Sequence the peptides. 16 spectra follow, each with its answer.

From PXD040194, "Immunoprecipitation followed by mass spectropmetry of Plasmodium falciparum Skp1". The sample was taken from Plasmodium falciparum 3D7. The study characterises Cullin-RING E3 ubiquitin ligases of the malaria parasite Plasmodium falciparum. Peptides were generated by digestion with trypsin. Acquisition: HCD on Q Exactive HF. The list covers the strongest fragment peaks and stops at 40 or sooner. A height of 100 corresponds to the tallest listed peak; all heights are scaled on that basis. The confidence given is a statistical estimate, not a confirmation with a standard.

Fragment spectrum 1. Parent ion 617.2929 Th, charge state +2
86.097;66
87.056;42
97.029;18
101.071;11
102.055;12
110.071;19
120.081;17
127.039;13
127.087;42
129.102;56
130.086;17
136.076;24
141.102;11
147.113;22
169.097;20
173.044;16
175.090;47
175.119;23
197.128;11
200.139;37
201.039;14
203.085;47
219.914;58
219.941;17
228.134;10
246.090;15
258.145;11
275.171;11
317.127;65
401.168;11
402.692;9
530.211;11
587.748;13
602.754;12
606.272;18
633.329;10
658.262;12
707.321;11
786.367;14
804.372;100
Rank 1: AMNLPTSDEQK, secure, 99%
Cleavages seen: 7 of 10
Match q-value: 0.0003
Neutral mass: 1232.571 Da
Assigned peaks:
86.097;66 "imm(L/I)"
87.056;42 "imm(N)"
97.029;18 "unassigned"
101.071;11 "imm(Q)"
102.055;12 "imm(E)"
110.071;19 "unassigned"
120.081;17 "unassigned"
127.039;13 "unassigned"
127.087;42 "unassigned"
129.102;56 "y1-H2O+"
130.086;17 "y1-NH3+"
136.076;24 "unassigned"
141.102;11 "unassigned"
147.113;22 "y1+"
169.097;20 "unassigned"
173.044;16 "unassigned"
175.090;47 "a2+"
175.119;23 "unassigned"
197.128;11 "unassigned"
200.139;37 "int(NL-CO)"
201.039;14 "unassigned"
203.085;47 "b2+"
219.914;58 "unassigned"
219.941;17 "unassigned"
228.134;10 "int(NL)"
246.090;15 "int(MN)"
258.145;11 "y2-NH3+"
275.171;11 "y2+"
317.127;65 "b3+"
401.168;11 "int(PTSD)"
402.692;9 "y7++"
530.211;11 "int(PTSDE)"
587.748;13 "unassigned"
602.754;12 "unassigned"
606.272;18 "y5+"
633.329;10 "unassigned"
658.262;12 "int(PTSDEQ)"
707.321;11 "y6+"
786.367;14 "y7-H2O+"
804.372;100 "y7+"

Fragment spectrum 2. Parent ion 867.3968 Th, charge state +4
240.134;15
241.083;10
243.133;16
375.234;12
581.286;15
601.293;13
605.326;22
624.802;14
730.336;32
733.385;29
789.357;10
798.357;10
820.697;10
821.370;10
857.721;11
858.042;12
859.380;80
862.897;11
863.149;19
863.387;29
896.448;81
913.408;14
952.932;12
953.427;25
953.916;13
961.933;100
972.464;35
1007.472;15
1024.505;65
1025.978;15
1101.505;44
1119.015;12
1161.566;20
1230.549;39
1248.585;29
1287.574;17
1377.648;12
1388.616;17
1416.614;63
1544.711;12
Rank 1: DRDTLEEIEEGEKPTESMESHQYQTEVTR, secure, 99%
Cleavages seen: 19 of 28
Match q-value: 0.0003
Neutral mass: 3465.558 Da
Assigned peaks:
240.134;15 "unassigned"
241.083;10 "unassigned"
243.133;16 "int(LE)"
375.234;12 "y3+"
581.286;15 "y9++"
601.293;13 "b5+"
605.326;22 "y5+"
624.802;14 "y10++"
730.336;32 "b6+"
733.385;29 "y6+"
789.357;10 "y20+++"
798.357;10 "y13++"
820.697;10 "unassigned"
821.370;10 "unassigned"
857.721;11 "unassigned"
858.042;12 "unassigned"
859.380;80 "b7+"
862.897;11 "unassigned"
863.149;19 "unassigned"
863.387;29 "b15-NH3++"
896.448;81 "y7+"
913.408;14 "y15++"
952.932;12 "y16-H2O++"
953.427;25 "y16-NH3++"
953.916;13 "unassigned"
961.933;100 "y16++"
972.464;35 "b8+"
1007.472;15 "y8-NH3+"
1024.505;65 "y8+"
1025.978;15 "y17++"
1101.505;44 "b9+"
1119.015;12 "y19++"
1161.566;20 "y9+"
1230.549;39 "b10+"
1248.585;29 "y10+"
1287.574;17 "b11+"
1377.648;12 "y11+"
1388.616;17 "a12+"
1416.614;63 "b12+"
1544.711;12 "b13+"

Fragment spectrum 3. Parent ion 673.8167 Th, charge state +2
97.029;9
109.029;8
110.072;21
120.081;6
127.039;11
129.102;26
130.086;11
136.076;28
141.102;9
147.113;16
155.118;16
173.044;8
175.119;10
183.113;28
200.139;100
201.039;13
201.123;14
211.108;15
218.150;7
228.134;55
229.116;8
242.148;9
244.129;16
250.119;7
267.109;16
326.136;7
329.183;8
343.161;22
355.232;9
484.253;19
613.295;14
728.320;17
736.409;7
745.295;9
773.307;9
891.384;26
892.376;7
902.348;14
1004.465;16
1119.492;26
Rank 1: NLDLYDEHEAK, secure, 99%
Cleavages seen: 8 of 10
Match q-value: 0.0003
Neutral mass: 1345.619 Da
Assigned peaks:
97.029;9 "unassigned"
109.029;8 "unassigned"
110.072;21 "imm(H)"
120.081;6 "unassigned"
127.039;11 "unassigned"
129.102;26 "y1-H2O+"
130.086;11 "y1-NH3+"
136.076;28 "imm(Y)"
141.102;9 "unassigned"
147.113;16 "y1+"
155.118;16 "unassigned"
173.044;8 "unassigned"
175.119;10 "unassigned"
183.113;28 "unassigned"
200.139;100 "a2+"
201.039;13 "unassigned"
201.123;14 "y2-NH3+"
211.108;15 "b2-NH3+"
218.150;7 "y2+"
228.134;55 "b2+"
229.116;8 "int(LD)"
242.148;9 "unassigned"
244.129;16 "unassigned"
250.119;7 "unassigned"
267.109;16 "int(EH)"
326.136;7 "b3-NH3+"
329.183;8 "y3-H2O+"
343.161;22 "b3+"
355.232;9 "unassigned"
484.253;19 "y4+"
613.295;14 "y5+"
728.320;17 "y6+"
736.409;7 "unassigned"
745.295;9 "unassigned"
773.307;9 "unassigned"
891.384;26 "y7+"
892.376;7 "unassigned"
902.348;14 "unassigned"
1004.465;16 "y8+"
1119.492;26 "y9+"

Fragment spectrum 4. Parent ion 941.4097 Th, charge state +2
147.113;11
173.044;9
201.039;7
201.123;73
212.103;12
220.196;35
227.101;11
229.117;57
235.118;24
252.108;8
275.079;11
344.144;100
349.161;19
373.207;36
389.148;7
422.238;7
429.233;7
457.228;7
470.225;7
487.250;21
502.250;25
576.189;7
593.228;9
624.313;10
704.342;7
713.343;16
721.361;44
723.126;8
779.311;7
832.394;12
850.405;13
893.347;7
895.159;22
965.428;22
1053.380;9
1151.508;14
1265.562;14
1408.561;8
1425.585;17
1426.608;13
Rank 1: DLDIC[Carbamidomethyl]NWDEPHNPEK, secure, 99%
Cleavages seen: 12 of 14
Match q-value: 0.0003
Neutral mass: 1880.805 Da
Assigned peaks:
147.113;11 "y1+"
173.044;9 "unassigned"
201.039;7 "unassigned"
201.123;73 "a2+"
212.103;12 "int(NP)"
220.196;35 "unassigned"
227.101;11 "int(EP)"
229.117;57 "b2+"
235.118;24 "int(PH)"
252.108;8 "int(HN)"
275.079;11 "int(C[Carbamidomethyl]N)"
344.144;100 "b3+"
349.161;19 "int(PHN)"
373.207;36 "y3+"
389.148;7 "int(DIC[Carbamidomethyl])"
422.238;7 "unassigned"
429.233;7 "a4+"
457.228;7 "b4+"
470.225;7 "y4-NH3+"
487.250;21 "y4+"
502.250;25 "unassigned"
576.189;7 "int(C[Carbamidomethyl]NWD)"
593.228;9 "unassigned"
624.313;10 "y5+"
704.342;7 "unassigned"
713.343;16 "unassigned"
721.361;44 "y6+"
723.126;8 "unassigned"
779.311;7 "unassigned"
832.394;12 "y7-H2O+"
850.405;13 "y7+"
893.347;7 "unassigned"
895.159;22 "unassigned"
965.428;22 "y8+"
1053.380;9 "unassigned"
1151.508;14 "y9+"
1265.562;14 "y10+"
1408.561;8 "y11-NH3+"
1425.585;17 "y11+"
1426.608;13 "unassigned"

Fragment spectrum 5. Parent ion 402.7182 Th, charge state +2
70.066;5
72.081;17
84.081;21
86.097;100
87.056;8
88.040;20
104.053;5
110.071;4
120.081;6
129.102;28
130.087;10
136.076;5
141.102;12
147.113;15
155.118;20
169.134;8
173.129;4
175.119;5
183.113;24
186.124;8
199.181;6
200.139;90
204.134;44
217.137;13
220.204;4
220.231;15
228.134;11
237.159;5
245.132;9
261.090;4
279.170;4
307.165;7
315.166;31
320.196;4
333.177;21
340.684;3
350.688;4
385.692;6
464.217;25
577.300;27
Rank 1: NILMEGK, secure, 99%
Cleavages seen: 5 of 6
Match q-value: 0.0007
Neutral mass: 803.422 Da
Assigned peaks:
70.066;5 "unassigned"
72.081;17 "unassigned"
84.081;21 "imm(K-NH3)"
86.097;100 "imm(L/I)"
87.056;8 "a1+"
88.040;20 "unassigned"
104.053;5 "imm(M)"
110.071;4 "unassigned"
120.081;6 "unassigned"
129.102;28 "y1-H2O+"
130.087;10 "y1-NH3+"
136.076;5 "unassigned"
141.102;12 "unassigned"
147.113;15 "y1+"
155.118;20 "unassigned"
169.134;8 "unassigned"
173.129;4 "unassigned"
175.119;5 "unassigned"
183.113;24 "unassigned"
186.124;8 "y2-H2O+"
199.181;6 "unassigned"
200.139;90 "a2+"
204.134;44 "y2+"
217.137;13 "int(LM-CO)"
220.204;4 "unassigned"
220.231;15 "unassigned"
228.134;11 "b2+"
237.159;5 "unassigned"
245.132;9 "int(LM)"
261.090;4 "int(ME)"
279.170;4 "unassigned"
307.165;7 "unassigned"
315.166;31 "y3-H2O+"
320.196;4 "unassigned"
333.177;21 "y3+"
340.684;3 "unassigned"
350.688;4 "unassigned"
385.692;6 "unassigned"
464.217;25 "y4+"
577.300;27 "y5+"

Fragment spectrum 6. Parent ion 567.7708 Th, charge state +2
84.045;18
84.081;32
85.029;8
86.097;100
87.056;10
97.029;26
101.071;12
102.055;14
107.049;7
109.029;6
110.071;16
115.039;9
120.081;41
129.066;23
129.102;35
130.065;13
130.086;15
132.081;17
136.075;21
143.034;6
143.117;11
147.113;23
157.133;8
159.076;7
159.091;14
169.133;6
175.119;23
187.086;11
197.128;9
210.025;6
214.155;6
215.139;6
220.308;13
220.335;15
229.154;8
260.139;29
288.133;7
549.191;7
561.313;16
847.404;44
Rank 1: TWGNDWTVR, probable, 90%
Cleavages seen: 3 of 8
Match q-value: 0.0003
Neutral mass: 1133.527 Da
Assigned peaks:
84.045;18 "unassigned"
84.081;32 "unassigned"
85.029;8 "unassigned"
86.097;100 "unassigned"
87.056;10 "imm(N)"
97.029;26 "unassigned"
101.071;12 "unassigned"
102.055;14 "unassigned"
107.049;7 "unassigned"
109.029;6 "unassigned"
110.071;16 "unassigned"
115.039;9 "unassigned"
120.081;41 "unassigned"
129.066;23 "unassigned"
129.102;35 "unassigned"
130.065;13 "unassigned"
130.086;15 "unassigned"
132.081;17 "unassigned"
136.075;21 "unassigned"
143.034;6 "unassigned"
143.117;11 "unassigned"
147.113;23 "unassigned"
157.133;8 "unassigned"
159.076;7 "unassigned"
159.091;14 "imm(W)"
169.133;6 "unassigned"
175.119;23 "y1+"
187.086;11 "unassigned"
197.128;9 "unassigned"
210.025;6 "unassigned"
214.155;6 "unassigned"
215.139;6 "unassigned"
220.308;13 "unassigned"
220.335;15 "unassigned"
229.154;8 "unassigned"
260.139;29 "a2+"
288.133;7 "b2+"
549.191;7 "unassigned"
561.313;16 "y4+"
847.404;44 "y7+"

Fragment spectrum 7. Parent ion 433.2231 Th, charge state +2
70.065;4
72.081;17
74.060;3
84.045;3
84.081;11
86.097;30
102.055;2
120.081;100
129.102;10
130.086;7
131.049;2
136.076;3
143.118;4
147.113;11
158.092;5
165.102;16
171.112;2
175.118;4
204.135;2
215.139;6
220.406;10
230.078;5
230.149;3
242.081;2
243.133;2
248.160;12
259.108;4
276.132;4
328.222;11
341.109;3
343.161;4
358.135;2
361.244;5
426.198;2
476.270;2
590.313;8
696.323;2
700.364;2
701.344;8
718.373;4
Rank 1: FQNDLTK, secure, 99%
Cleavages seen: 6 of 6
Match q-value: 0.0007
Neutral mass: 864.432 Da
Assigned peaks:
70.065;4 "unassigned"
72.081;17 "unassigned"
74.060;3 "imm(T)"
84.045;3 "imm(Q-NH3)"
84.081;11 "imm(K-NH3)"
86.097;30 "imm(L/I)"
102.055;2 "unassigned"
120.081;100 "imm(F)"
129.102;10 "y1-H2O+"
130.086;7 "y1-NH3+"
131.049;2 "unassigned"
136.076;3 "unassigned"
143.118;4 "unassigned"
147.113;11 "y1+"
158.092;5 "unassigned"
165.102;16 "unassigned"
171.112;2 "unassigned"
175.118;4 "unassigned"
204.135;2 "unassigned"
215.139;6 "int(LT)"
220.406;10 "unassigned"
230.078;5 "int(ND)"
230.149;3 "y2-H2O+"
242.081;2 "unassigned"
243.133;2 "unassigned"
248.160;12 "y2+"
259.108;4 "b2-NH3+"
276.132;4 "b2+"
328.222;11 "unassigned"
341.109;3 "unassigned"
343.161;4 "int(NDL)"
358.135;2 "int(QND)"
361.244;5 "y3+"
426.198;2 "unassigned"
476.270;2 "y4+"
590.313;8 "y5+"
696.323;2 "unassigned"
700.364;2 "y6-H2O+"
701.344;8 "y6-NH3+"
718.373;4 "y6+"

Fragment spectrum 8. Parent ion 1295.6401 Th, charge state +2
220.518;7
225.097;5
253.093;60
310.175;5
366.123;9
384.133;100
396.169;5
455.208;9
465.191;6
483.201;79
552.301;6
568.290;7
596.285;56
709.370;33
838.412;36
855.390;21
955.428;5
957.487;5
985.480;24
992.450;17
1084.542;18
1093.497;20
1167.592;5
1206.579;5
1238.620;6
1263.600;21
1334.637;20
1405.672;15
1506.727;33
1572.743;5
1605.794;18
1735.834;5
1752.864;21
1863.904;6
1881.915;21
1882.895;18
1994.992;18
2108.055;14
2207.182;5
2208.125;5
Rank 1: DHMVLLEFVTAAGITHGMDELYK, secure, 99%
Cleavages seen: 17 of 22
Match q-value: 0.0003
Neutral mass: 2589.266 Da
Assigned peaks:
220.518;7 "unassigned"
225.097;5 "a2+"
253.093;60 "b2+"
310.175;5 "y2+"
366.123;9 "b3-H2O+"
384.133;100 "b3+"
396.169;5 "unassigned"
455.208;9 "a4+"
465.191;6 "b4-H2O+"
483.201;79 "b4+"
552.301;6 "y4+"
568.290;7 "a5+"
596.285;56 "b5+"
709.370;33 "b6+"
838.412;36 "b7+"
855.390;21 "y7+"
955.428;5 "unassigned"
957.487;5 "a8+"
985.480;24 "b8+"
992.450;17 "y8+"
1084.542;18 "b9+"
1093.497;20 "y9+"
1167.592;5 "b10-H2O+"
1206.579;5 "y10+"
1238.620;6 "b11-H2O+"
1263.600;21 "y11+"
1334.637;20 "y12+"
1405.672;15 "y13+"
1506.727;33 "y14+"
1572.743;5 "unassigned"
1605.794;18 "y15+"
1735.834;5 "y16-NH3+"
1752.864;21 "y16+"
1863.904;6 "y17-H2O+"
1881.915;21 "y17+"
1882.895;18 "unassigned"
1994.992;18 "y18+"
2108.055;14 "y19+"
2207.182;5 "unassigned"
2208.125;5 "unassigned"

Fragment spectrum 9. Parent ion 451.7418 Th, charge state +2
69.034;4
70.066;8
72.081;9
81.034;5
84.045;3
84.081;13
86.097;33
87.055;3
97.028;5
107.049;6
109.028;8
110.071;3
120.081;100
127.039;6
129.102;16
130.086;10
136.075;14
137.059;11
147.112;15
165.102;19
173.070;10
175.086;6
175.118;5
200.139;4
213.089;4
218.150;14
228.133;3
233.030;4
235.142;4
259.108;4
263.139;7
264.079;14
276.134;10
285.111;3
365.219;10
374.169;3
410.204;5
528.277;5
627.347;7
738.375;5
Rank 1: FQVYFAK, secure, 99%
Cleavages seen: 5 of 6
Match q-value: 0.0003
Neutral mass: 901.469 Da
Assigned peaks:
69.034;4 "unassigned"
70.066;8 "unassigned"
72.081;9 "imm(V)"
81.034;5 "unassigned"
84.045;3 "imm(Q-NH3)"
84.081;13 "imm(K-NH3)"
86.097;33 "unassigned"
87.055;3 "unassigned"
97.028;5 "unassigned"
107.049;6 "unassigned"
109.028;8 "unassigned"
110.071;3 "unassigned"
120.081;100 "imm(F)"
127.039;6 "unassigned"
129.102;16 "y1-H2O+"
130.086;10 "y1-NH3+"
136.075;14 "imm(Y)"
137.059;11 "unassigned"
147.112;15 "y1+"
165.102;19 "unassigned"
173.070;10 "unassigned"
175.086;6 "unassigned"
175.118;5 "unassigned"
200.139;4 "y2-H2O+"
213.089;4 "unassigned"
218.150;14 "y2+"
228.133;3 "int(QV)"
233.030;4 "unassigned"
235.142;4 "int(VY-CO)"
259.108;4 "b2-NH3+"
263.139;7 "int(VY)"
264.079;14 "unassigned"
276.134;10 "b2+"
285.111;3 "unassigned"
365.219;10 "y3+"
374.169;3 "unassigned"
410.204;5 "int(VYF)"
528.277;5 "y4+"
627.347;7 "y5+"
738.375;5 "unassigned"

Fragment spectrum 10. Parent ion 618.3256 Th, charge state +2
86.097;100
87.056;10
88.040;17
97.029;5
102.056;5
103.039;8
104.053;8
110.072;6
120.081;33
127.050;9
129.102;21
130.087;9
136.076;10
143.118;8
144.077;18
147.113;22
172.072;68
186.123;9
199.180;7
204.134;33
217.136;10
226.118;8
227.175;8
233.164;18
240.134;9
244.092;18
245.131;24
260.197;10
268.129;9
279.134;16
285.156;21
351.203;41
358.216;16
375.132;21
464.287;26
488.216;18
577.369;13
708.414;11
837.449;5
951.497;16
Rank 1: NGINEMILFGK, secure, 99%
Cleavages seen: 9 of 10
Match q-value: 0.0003
Neutral mass: 1234.637 Da
Assigned peaks:
86.097;100 "imm(L/I)"
87.056;10 "a1+"
88.040;17 "unassigned"
97.029;5 "unassigned"
102.056;5 "imm(E)"
103.039;8 "unassigned"
104.053;8 "imm(M)"
110.072;6 "unassigned"
120.081;33 "imm(F)"
127.050;9 "unassigned"
129.102;21 "y1-H2O+"
130.087;9 "y1-NH3+"
136.076;10 "unassigned"
143.118;8 "unassigned"
144.077;18 "a2+"
147.113;22 "y1+"
172.072;68 "b2+"
186.123;9 "y2-H2O+"
199.180;7 "int(IL-CO)"
204.134;33 "y2+"
217.136;10 "int(MI-CO)"
226.118;8 "unassigned"
227.175;8 "int(IL)"
233.164;18 "unassigned"
240.134;9 "unassigned"
244.092;18 "int(NE)"
245.131;24 "int(MI)"
260.197;10 "unassigned"
268.129;9 "b3-NH3+"
279.134;16 "unassigned"
285.156;21 "b3+"
351.203;41 "y3+"
358.216;16 "int(MIL)"
375.132;21 "int(NEM)"
464.287;26 "y4+"
488.216;18 "int(INEM)"
577.369;13 "y5+"
708.414;11 "y6+"
837.449;5 "y7+"
951.497;16 "y8+"

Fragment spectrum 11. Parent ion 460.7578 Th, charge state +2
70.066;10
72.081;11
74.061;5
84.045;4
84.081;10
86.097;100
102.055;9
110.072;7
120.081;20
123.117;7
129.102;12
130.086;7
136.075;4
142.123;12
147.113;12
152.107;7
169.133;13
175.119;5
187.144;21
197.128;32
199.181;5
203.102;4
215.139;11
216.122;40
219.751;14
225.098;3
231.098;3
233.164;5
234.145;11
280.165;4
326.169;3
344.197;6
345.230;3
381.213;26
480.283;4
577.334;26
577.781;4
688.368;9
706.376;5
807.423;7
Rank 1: LTEPVFSK, secure, 99%
Cleavages seen: 7 of 7
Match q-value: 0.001
Neutral mass: 919.501 Da
Assigned peaks:
70.066;10 "imm(P)"
72.081;11 "imm(V)"
74.061;5 "imm(T)"
84.045;4 "imm(E-H2O)"
84.081;10 "imm(K-NH3)"
86.097;100 "imm(L/I)"
102.055;9 "imm(E)"
110.072;7 "unassigned"
120.081;20 "imm(F)"
123.117;7 "unassigned"
129.102;12 "y1-H2O+"
130.086;7 "y1-NH3+"
136.075;4 "unassigned"
142.123;12 "unassigned"
147.113;12 "y1+"
152.107;7 "unassigned"
169.133;13 "unassigned"
175.119;5 "unassigned"
187.144;21 "a2+"
197.128;32 "b2-H2O+"
199.181;5 "unassigned"
203.102;4 "int(TE-CO)"
215.139;11 "b2+"
216.122;40 "unassigned"
219.751;14 "unassigned"
225.098;3 "unassigned"
231.098;3 "int(TE)"
233.164;5 "unassigned"
234.145;11 "y2+"
280.165;4 "y5-H2O++"
326.169;3 "b3-H2O+"
344.197;6 "int(PVF)"
345.230;3 "unassigned"
381.213;26 "y3+"
480.283;4 "y4+"
577.334;26 "y5+"
577.781;4 "unassigned"
688.368;9 "y6-H2O+"
706.376;5 "y6+"
807.423;7 "y7+"

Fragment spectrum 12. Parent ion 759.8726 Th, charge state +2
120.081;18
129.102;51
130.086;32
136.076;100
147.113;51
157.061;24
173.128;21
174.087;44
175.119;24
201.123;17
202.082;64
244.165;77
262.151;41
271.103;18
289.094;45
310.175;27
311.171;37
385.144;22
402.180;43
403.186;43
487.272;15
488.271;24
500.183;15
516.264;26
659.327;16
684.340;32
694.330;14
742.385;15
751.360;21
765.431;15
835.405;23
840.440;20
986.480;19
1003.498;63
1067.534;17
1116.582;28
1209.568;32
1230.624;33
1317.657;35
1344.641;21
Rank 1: NSSNIYRPYNYK, secure, 99%
Cleavages seen: 8 of 11
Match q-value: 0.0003
Neutral mass: 1517.731 Da
Assigned peaks:
120.081;18 "unassigned"
129.102;51 "y1-H2O+"
130.086;32 "y1-NH3+"
136.076;100 "imm(Y)"
147.113;51 "y1+"
157.061;24 "unassigned"
173.128;21 "unassigned"
174.087;44 "a2+"
175.119;24 "unassigned"
201.123;17 "unassigned"
202.082;64 "b2+"
244.165;77 "unassigned"
262.151;41 "unassigned"
271.103;18 "b3-H2O+"
289.094;45 "unassigned"
310.175;27 "y2+"
311.171;37 "unassigned"
385.144;22 "b4-H2O+"
402.180;43 "unassigned"
403.186;43 "unassigned"
487.272;15 "unassigned"
488.271;24 "unassigned"
500.183;15 "unassigned"
516.264;26 "unassigned"
659.327;16 "y10++"
684.340;32 "y5+"
694.330;14 "y11-NH3++"
742.385;15 "unassigned"
751.360;21 "precursor-NH3++"
765.431;15 "unassigned"
835.405;23 "b7+"
840.440;20 "y6+"
986.480;19 "y7-NH3+"
1003.498;63 "y7+"
1067.534;17 "unassigned"
1116.582;28 "y8+"
1209.568;32 "b10+"
1230.624;33 "y9+"
1317.657;35 "y10+"
1344.641;21 "unassigned"

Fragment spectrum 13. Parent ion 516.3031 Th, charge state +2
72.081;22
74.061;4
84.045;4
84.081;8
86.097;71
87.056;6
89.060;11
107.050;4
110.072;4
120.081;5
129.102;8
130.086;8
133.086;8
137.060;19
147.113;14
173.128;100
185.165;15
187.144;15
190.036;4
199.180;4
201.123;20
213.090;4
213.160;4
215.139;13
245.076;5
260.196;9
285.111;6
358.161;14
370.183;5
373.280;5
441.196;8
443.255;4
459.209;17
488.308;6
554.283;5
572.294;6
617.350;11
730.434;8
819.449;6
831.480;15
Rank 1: SLTLEDIIK, secure, 99%
Cleavages seen: 7 of 8
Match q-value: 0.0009
Neutral mass: 1030.592 Da
Assigned peaks:
72.081;22 "unassigned"
74.061;4 "imm(T)"
84.045;4 "imm(E-H2O)"
84.081;8 "imm(K-NH3)"
86.097;71 "imm(L/I)"
87.056;6 "unassigned"
89.060;11 "unassigned"
107.050;4 "unassigned"
110.072;4 "unassigned"
120.081;5 "unassigned"
129.102;8 "y1-H2O+"
130.086;8 "y1-NH3+"
133.086;8 "unassigned"
137.060;19 "unassigned"
147.113;14 "y1+"
173.128;100 "a2+"
185.165;15 "unassigned"
187.144;15 "int(LT-CO)"
190.036;4 "unassigned"
199.180;4 "unassigned"
201.123;20 "b2+"
213.090;4 "unassigned"
213.160;4 "unassigned"
215.139;13 "int(LT)"
245.076;5 "int(ED)"
260.196;9 "y2+"
285.111;6 "unassigned"
358.161;14 "int(LED)"
370.183;5 "unassigned"
373.280;5 "y3+"
441.196;8 "unassigned"
443.255;4 "unassigned"
459.209;17 "int(TLED)"
488.308;6 "y4+"
554.283;5 "unassigned"
572.294;6 "unassigned"
617.350;11 "y5+"
730.434;8 "y6+"
819.449;6 "unassigned"
831.480;15 "y7+"

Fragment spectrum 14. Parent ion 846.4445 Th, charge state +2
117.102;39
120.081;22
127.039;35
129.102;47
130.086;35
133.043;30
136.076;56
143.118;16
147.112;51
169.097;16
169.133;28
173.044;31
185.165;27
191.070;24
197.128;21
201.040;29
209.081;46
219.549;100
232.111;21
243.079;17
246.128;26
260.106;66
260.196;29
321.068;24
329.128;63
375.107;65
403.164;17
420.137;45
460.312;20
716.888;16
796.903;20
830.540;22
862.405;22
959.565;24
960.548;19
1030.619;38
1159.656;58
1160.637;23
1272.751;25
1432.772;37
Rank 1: VC[Carbamidomethyl]C[Carbamidomethyl]IEAEKLESLIK, secure, 99%
Cleavages seen: 9 of 13
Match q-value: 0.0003
Neutral mass: 1690.874 Da
Assigned peaks:
117.102;39 "unassigned"
120.081;22 "unassigned"
127.039;35 "unassigned"
129.102;47 "y1-H2O+"
130.086;35 "y1-NH3+"
133.043;30 "imm(C(cam))"
136.076;56 "unassigned"
143.118;16 "unassigned"
147.112;51 "y1+"
169.097;16 "unassigned"
169.133;28 "unassigned"
173.044;31 "unassigned"
185.165;27 "unassigned"
191.070;24 "unassigned"
197.128;21 "unassigned"
201.040;29 "unassigned"
209.081;46 "unassigned"
219.549;100 "unassigned"
232.111;21 "a2+"
243.079;17 "unassigned"
246.128;26 "unassigned"
260.106;66 "b2+"
260.196;29 "y2+"
321.068;24 "unassigned"
329.128;63 "unassigned"
375.107;65 "unassigned"
403.164;17 "int(C[Carbamidomethyl]IE)"
420.137;45 "b3+"
460.312;20 "y4+"
716.888;16 "y12++"
796.903;20 "y13++"
830.540;22 "y7+"
862.405;22 "unassigned"
959.565;24 "unassigned"
960.548;19 "unassigned"
1030.619;38 "y9+"
1159.656;58 "y10+"
1160.637;23 "unassigned"
1272.751;25 "y11+"
1432.772;37 "y12+"

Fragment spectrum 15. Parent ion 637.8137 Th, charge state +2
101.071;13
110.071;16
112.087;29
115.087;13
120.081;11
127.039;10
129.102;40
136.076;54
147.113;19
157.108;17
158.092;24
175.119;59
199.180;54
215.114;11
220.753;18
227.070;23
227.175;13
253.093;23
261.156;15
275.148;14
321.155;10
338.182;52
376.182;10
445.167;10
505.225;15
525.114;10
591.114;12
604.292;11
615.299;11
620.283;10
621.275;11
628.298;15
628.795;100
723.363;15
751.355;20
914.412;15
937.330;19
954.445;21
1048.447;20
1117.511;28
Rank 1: LLSNNEVEDNK, secure, 99%
Cleavages seen: 6 of 10
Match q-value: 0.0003
Neutral mass: 1273.613 Da
Assigned peaks:
101.071;13 "unassigned"
110.071;16 "unassigned"
112.087;29 "unassigned"
115.087;13 "unassigned"
120.081;11 "unassigned"
127.039;10 "unassigned"
129.102;40 "y1-H2O+"
136.076;54 "unassigned"
147.113;19 "y1+"
157.108;17 "unassigned"
158.092;24 "unassigned"
175.119;59 "unassigned"
199.180;54 "a2+"
215.114;11 "unassigned"
220.753;18 "unassigned"
227.070;23 "unassigned"
227.175;13 "b2+"
253.093;23 "unassigned"
261.156;15 "y2+"
275.148;14 "unassigned"
321.155;10 "unassigned"
338.182;52 "unassigned"
376.182;10 "y3+"
445.167;10 "unassigned"
505.225;15 "y4+"
525.114;10 "unassigned"
591.114;12 "unassigned"
604.292;11 "y5+"
615.299;11 "unassigned"
620.283;10 "unassigned"
621.275;11 "unassigned"
628.298;15 "unassigned"
628.795;100 "unassigned"
723.363;15 "unassigned"
751.355;20 "unassigned"
914.412;15 "unassigned"
937.330;19 "unassigned"
954.445;21 "unassigned"
1048.447;20 "y9+"
1117.511;28 "unassigned"

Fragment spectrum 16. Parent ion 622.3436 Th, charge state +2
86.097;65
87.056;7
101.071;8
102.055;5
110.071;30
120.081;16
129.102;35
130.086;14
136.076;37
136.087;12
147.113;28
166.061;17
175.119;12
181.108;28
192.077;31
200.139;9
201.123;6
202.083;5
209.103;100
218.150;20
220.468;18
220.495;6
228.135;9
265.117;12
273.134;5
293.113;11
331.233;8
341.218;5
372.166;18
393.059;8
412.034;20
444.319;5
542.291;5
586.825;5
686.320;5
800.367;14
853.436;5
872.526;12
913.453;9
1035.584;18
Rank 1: AHYSNLNLLAK, secure, 99%
Cleavages seen: 8 of 10
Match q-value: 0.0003
Neutral mass: 1242.673 Da
Assigned peaks:
86.097;65 "imm(L/I)"
87.056;7 "imm(N)"
101.071;8 "unassigned"
102.055;5 "unassigned"
110.071;30 "imm(H)"
120.081;16 "unassigned"
129.102;35 "y1-H2O+"
130.086;14 "y1-NH3+"
136.076;37 "imm(Y)"
136.087;12 "unassigned"
147.113;28 "y1+"
166.061;17 "unassigned"
175.119;12 "unassigned"
181.108;28 "a2+"
192.077;31 "unassigned"
200.139;9 "y2-H2O+"
201.123;6 "y2-NH3+"
202.083;5 "int(SN)"
209.103;100 "b2+"
218.150;20 "y2+"
220.468;18 "unassigned"
220.495;6 "unassigned"
228.135;9 "int(NL)"
265.117;12 "unassigned"
273.134;5 "unassigned"
293.113;11 "unassigned"
331.233;8 "y3+"
341.218;5 "int(LNL)"
372.166;18 "b3+"
393.059;8 "unassigned"
412.034;20 "unassigned"
444.319;5 "y4+"
542.291;5 "unassigned"
586.825;5 "y10++"
686.320;5 "b6+"
800.367;14 "b7+"
853.436;5 "unassigned"
872.526;12 "y8+"
913.453;9 "b8+"
1035.584;18 "y9+"